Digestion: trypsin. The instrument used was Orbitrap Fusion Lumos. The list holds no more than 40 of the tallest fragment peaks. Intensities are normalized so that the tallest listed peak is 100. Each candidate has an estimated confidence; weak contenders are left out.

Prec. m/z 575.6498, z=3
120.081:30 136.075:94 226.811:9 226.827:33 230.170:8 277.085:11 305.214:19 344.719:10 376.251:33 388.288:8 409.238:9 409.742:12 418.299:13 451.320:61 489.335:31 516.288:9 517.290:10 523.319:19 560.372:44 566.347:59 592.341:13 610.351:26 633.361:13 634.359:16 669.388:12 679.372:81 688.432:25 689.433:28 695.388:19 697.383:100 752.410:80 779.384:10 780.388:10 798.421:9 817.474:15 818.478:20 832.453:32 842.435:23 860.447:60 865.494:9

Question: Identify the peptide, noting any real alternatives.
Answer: (tmtpro)-AFSSYLGEDK(tmtpro), probability 0.99

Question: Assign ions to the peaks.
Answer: 697.383 -> b4, 136.075 -> imm. Y, 679.372 -> b4-H2O, 752.410 -> y4, 451.320 -> y1, 860.447 -> b5, 566.347 -> y2, 376.251 -> b1, 832.453 -> a5, 120.081 -> imm. F, 610.351 -> b3, 842.435 -> b5-H2O, 523.319 -> b2, 695.388 -> y3, 305.214 -> whole tag, 592.341 -> b3-H2O, 669.388 -> a4, 865.494 -> y5

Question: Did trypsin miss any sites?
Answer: Zero missed sites.

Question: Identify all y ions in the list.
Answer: y1, y2, y3, y4 and y5.

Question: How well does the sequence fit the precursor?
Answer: Calculation gives m/z 575.6499, hence an error of -0.1 ppm.